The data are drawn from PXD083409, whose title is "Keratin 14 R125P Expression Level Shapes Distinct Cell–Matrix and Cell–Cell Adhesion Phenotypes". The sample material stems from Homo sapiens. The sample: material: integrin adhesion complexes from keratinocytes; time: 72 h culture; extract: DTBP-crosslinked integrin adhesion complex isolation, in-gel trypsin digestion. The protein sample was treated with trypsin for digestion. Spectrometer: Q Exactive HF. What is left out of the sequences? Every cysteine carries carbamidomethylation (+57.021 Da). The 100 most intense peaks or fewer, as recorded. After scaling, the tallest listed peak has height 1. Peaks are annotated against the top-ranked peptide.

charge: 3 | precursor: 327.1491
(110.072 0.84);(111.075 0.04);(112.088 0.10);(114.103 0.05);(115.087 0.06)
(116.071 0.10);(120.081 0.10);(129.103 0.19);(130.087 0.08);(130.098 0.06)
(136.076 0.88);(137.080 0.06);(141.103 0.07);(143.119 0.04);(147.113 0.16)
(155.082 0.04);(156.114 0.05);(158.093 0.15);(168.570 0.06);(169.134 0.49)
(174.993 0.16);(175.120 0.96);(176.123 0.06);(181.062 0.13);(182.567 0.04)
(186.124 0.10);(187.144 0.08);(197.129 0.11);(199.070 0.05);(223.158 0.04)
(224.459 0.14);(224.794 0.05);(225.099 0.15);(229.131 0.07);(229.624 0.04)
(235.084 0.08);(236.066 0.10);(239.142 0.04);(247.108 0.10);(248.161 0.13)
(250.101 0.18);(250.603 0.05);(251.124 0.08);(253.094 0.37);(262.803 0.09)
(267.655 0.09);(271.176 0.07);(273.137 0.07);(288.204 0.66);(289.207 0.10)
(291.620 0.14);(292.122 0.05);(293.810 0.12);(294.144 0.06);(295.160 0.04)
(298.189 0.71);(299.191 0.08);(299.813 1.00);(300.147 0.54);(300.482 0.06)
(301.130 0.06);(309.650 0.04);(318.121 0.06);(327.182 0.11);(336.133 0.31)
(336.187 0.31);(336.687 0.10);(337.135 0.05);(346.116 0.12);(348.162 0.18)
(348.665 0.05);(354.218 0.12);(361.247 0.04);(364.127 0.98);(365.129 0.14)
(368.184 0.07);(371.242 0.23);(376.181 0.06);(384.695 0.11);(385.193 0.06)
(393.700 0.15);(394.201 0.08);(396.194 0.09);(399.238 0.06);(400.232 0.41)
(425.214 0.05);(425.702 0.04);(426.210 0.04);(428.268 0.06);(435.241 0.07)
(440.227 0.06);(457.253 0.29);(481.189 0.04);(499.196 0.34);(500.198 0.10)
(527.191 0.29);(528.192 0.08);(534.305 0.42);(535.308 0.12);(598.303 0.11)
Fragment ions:
364.127,b3-H2O
175.120,y1
136.076,imm(Y)
110.072,imm(H)
288.204,y2
534.305,y4-CH4SO
336.187,y5-CH4SO++
527.191,b4-H2O
371.242,y3-CH4SO
158.093,y1-NH3
393.700,y6-CH4SO++
365.129,b3-H2O 13C
535.308,y4-CH4SO 13C
598.303,y4
112.088,imm(R-NH3)
336.687,y5-CH4SO++ 13C
289.207,y2 13C
528.192,b4-H2O 13C
394.201,y6-CH4SO++ 13C
435.241,y3
271.176,y2-NH3
368.184,y5++
137.080,imm(Y) 13C
176.123,y1 13C
111.075,imm(H) 13C
182.567,b3-H2O++
425.702,y6++
Ranking: {"EDHYM(+15.99)LR": "99%"}
Monoisotopic mass: 978.4229 Da
Protein's organism: Homo sapiens
Order not fixed by the main ion series: none